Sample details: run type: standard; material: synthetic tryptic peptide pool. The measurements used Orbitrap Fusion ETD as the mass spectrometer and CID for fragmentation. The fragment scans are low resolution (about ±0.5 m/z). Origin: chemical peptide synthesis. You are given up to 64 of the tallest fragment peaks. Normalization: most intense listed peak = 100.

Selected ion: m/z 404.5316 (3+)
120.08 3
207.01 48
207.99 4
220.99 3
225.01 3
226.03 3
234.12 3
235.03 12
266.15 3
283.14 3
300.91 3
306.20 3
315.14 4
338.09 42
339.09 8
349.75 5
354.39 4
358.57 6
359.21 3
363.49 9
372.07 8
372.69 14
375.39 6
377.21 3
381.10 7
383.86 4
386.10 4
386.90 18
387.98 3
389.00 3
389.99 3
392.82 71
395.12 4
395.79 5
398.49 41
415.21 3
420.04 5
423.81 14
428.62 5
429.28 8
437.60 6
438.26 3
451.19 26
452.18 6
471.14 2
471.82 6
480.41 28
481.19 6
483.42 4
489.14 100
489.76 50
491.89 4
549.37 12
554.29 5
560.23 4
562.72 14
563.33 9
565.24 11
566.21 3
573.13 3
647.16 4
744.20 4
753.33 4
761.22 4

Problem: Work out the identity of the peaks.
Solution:
338.09	y2 +YR
451.19	y3 +L
565.24	y4 +N
753.33	y6 +ST
489.14	y8++ +SH
562.72	y9++ +F
235.03	b2 +SF
647.16	b6
761.22	b7 +N
480.41	y8-H2O++
207.01	a2
398.49	parent-H2O+++
120.08	imm F
452.18	y3 13C
566.21	y4 13C

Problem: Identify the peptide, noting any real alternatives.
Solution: SFSHSTNLYR
Match confidence: confident

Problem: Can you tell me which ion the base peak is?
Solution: The peak at m/z 489.14 is the ion y8++, which here means the last 8 residues (SHSTNLYR), charge 2+.